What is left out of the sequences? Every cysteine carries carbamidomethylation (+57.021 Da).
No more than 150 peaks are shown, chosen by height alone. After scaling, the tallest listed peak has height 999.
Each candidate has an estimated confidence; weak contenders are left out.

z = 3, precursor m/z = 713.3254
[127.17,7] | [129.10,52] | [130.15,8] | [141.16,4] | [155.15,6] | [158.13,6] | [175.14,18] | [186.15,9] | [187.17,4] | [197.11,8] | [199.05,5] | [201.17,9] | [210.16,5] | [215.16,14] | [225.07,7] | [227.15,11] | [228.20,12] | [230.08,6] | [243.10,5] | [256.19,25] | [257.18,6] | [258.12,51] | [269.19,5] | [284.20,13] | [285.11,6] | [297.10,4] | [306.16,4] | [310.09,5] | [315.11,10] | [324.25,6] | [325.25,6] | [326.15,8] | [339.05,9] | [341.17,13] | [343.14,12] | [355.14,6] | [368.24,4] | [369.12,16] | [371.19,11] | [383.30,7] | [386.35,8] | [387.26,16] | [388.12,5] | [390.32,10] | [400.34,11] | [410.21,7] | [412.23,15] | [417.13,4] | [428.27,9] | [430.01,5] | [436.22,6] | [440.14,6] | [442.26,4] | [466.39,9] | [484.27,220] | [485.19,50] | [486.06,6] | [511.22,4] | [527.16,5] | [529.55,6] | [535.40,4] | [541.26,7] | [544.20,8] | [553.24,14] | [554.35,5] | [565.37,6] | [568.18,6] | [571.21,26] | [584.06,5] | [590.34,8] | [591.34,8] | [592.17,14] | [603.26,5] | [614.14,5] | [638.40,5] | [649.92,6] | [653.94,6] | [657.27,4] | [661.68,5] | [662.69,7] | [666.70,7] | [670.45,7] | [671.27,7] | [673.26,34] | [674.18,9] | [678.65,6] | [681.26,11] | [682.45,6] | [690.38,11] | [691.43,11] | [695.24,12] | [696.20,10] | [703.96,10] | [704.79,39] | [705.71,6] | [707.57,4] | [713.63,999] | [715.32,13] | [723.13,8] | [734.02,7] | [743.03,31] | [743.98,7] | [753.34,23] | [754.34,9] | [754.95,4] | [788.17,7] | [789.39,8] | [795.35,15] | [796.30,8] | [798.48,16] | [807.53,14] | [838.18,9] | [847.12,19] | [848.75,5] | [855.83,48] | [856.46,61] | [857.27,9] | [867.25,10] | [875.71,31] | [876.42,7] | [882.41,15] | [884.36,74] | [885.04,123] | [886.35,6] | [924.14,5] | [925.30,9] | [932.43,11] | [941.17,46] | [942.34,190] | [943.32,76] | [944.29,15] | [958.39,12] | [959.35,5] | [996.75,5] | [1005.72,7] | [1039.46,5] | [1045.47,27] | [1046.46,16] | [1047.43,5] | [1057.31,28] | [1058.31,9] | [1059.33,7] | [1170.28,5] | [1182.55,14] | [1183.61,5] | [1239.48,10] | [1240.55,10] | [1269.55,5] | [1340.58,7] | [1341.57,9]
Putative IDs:
1. GAELGPEGSTGHSYNQYSQR - 99%
Precursor error: +3.9 ppm
Cleavages seen: 15 of 19
Neutral mass: 2136.954 Da
Specificity: one end was not made by the enzyme
Residues whose order the peaks leave open: G1-A2, P6-E7, G8-S9, S18-Q19
Annotation:
175.14 → y1+
390.32 → y3+
553.24 → y4+
681.26 → y5+
795.35 → y6+
958.39 → y7+
1045.47 → y8+
1182.55 → y9+
1239.48 → y10+
1340.58 → y11+
743.03 → y13++
855.83 → y15++
571.21 → y15+++
884.36 → y16++
941.17 → y17++
129.10 → b2+
258.12 → b3+
371.19 → b4+
428.27 → b5+
847.12 → y15-H2O++
554.35 → y4+ isotope
682.45 → y5+ isotope
796.30 → y6+ isotope
959.35 → y7+ isotope
1046.46 → y8+ isotope
1183.61 → y9+ isotope

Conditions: Material from Sus scrofa domesticus was analysed. Conditions of this sample: strain: Duroc; material: seminal plasma extracellular vesicles; method: nano-LC C18, Orbitrap Fusion Lumos, positive mode, data-dependent acquisition. The digest was prepared with trypsin. Fragmentation = HCD. Expect fragment mass errors of up to 0.5 m/z.